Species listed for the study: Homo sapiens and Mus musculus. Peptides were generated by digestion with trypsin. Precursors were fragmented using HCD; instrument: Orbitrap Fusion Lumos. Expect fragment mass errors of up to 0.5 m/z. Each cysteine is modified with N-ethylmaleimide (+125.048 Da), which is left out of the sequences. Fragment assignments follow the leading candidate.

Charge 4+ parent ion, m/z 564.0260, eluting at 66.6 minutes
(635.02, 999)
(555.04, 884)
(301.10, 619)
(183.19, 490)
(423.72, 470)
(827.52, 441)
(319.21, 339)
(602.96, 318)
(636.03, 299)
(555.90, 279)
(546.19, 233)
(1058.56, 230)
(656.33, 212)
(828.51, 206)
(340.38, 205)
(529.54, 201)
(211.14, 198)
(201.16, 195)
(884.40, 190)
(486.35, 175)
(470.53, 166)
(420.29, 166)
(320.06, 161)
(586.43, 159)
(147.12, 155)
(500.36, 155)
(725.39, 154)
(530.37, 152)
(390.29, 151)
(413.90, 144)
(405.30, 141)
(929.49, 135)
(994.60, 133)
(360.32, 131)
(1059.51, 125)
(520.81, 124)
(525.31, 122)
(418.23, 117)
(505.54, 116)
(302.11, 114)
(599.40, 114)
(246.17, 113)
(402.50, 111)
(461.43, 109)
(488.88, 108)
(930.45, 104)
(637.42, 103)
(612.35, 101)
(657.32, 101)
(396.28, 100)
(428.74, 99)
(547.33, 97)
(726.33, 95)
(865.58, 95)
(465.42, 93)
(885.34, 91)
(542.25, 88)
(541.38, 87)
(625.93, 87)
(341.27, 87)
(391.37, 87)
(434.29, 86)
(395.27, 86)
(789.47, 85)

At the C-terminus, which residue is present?
That is lysine (K).

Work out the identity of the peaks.
y(1) +K 147.12
y(4) +HQL 525.31
y(5) +S 612.35
y(6) +L 725.39
y(8) +GM(+15.99) 929.49
y(8)^2 465.42
y(9) +E 1058.56
y(10)^2 +I 586.43
y(11)^2 +P 635.02
y(11)^3 423.72
b(4) 395.27
b(5) +F 542.25
b(6) +N 656.33
b(7) +C 884.40
b(6)+i 657.32
b(7)+i 885.34
y(9)+i 1059.51

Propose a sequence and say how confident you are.
- VAHSFNCTPIEGM(+15.99)LSHQLK: 99%

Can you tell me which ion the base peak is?
The ion observed at m/z 635.02 is y(11)^2. It represents the last 11 residues (PIEGMLSHQLK), charge 2+.

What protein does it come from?
Proliferation-associated protein 2G4 (PA2G4, Q9UQ80, Homo sapiens), residues 173 to 191; number of other genes with the same peptide: 1.

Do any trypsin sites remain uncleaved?
None.

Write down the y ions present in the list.
y1, y4, y5, y6, y8, y9, y10 and y11.